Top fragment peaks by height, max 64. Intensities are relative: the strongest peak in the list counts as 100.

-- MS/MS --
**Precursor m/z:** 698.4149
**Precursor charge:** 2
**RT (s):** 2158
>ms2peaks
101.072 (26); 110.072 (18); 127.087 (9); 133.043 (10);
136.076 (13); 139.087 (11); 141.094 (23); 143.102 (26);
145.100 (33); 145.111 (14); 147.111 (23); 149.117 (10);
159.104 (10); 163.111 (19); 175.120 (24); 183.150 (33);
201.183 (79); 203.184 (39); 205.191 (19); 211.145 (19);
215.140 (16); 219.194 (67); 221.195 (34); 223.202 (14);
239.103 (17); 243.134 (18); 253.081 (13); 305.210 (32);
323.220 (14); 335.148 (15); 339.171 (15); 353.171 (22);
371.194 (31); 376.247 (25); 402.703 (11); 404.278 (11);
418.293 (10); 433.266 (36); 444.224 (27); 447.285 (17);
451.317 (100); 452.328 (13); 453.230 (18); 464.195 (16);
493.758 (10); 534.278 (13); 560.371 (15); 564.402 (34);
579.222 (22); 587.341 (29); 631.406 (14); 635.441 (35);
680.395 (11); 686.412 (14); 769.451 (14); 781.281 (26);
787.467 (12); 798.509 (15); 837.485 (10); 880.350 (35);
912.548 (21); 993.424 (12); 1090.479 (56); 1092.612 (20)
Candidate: LEQLNYAIK(itraq8)
Probability: 99%
Mods: an iTRAQ 8-plex tag on K9
Theoretical neutral mass: 1394.8076 Da
Explained intensity: 21%
Backbone bonds with an ion: 7 of 8
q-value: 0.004
From protein: VHS domain-containing protein (C7M84_018709, A0A3R7P7X8)
Position in protein: 236-244
Residues whose order the peaks leave open: L1-E2
Ion assignments:
451.317: y1
635.441: y3
564.402: y2
371.194: b3
101.072: imm Q
912.548: y5
243.134: b2
215.140: a2
798.509: y4
136.076: imm Y

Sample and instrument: Origin (species): Penaeus vannamei. Conditions of this sample: material: hepatopancreas; treatment: white spot syndrome virus infection; time: 12 h post infection. Protease used: trypsin. Instrument of acquisition: Q Exactive HF.